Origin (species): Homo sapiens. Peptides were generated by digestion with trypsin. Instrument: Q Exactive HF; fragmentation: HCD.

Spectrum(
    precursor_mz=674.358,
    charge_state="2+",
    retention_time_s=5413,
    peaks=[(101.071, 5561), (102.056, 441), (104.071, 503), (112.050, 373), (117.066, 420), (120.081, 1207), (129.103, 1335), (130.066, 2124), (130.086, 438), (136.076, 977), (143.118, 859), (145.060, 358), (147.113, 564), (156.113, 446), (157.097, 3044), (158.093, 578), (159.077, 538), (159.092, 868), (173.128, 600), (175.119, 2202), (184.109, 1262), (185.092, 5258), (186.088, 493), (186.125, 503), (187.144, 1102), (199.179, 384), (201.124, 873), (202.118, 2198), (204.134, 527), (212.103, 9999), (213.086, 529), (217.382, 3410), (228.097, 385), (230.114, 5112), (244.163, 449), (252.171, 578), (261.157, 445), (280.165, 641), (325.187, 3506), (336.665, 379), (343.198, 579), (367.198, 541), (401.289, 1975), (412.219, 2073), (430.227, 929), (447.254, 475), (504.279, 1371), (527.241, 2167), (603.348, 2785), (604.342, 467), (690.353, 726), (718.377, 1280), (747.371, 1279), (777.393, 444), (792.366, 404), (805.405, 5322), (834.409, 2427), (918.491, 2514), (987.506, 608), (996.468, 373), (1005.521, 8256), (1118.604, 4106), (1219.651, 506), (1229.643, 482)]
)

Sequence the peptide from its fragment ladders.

The uncharged mass of the precursor at m/z 674.358 (2+) is 1346.701 Da.

y series read C-terminus first; origin at water plus a proton (19.018):
y1 175.119: +156.101 = R
y3 401.289: +226.170 = a mass that would fit L/I + L/I
y5 603.348: +202.059 = a gap (could be A + M, or D + S, in either order)
y6 718.377: +115.029 = D
y7 805.405: +87.028 = S
y8 918.491: +113.086 = L/I
y9 1005.521: +87.030 = S
y10 1118.604: +113.083 = L/I
y11 1219.651: +101.047 = T
From the last y ion up to MH+: 128.06 = A with the terminal +57.02

Beginning at a proton (1.007), read the b ions from the N-terminus:
b2 230.114: +229.107 = a gap (could be Q + T, in either order)
b3 343.198: +113.084 = L/I
b4 430.227: +87.029 = S

Partial sequence: [+57.0215]-ATLSLSD<gap 202.059><gap 226.170>R. Each L may be isoleucine.

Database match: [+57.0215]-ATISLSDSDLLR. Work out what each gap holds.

Gap 202.059 -> SD (202.059)
Gap 226.170 -> LL (226.168)
The peptide's calculated mass is 1346.704 Da.

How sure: fairly high
Fragment matches: a1 (101.071) | y1-NH3 (158.093) | internal IS-CO (173.128) | y1 (175.119) | internal IS (201.124) | a2 (202.118) | b2-H2O (212.103) | b2 (230.114) | b3-H2O (325.187) | b3 (343.198) | y3 (401.289) | b4-H2O (412.219) | b4 (430.227) | y5 (603.348) | y6 (718.377) | y7 (805.405) | y8 (918.491) | y9-H2O (987.506) | y9 (1005.521) | y10 (1118.604) | y11 (1219.651)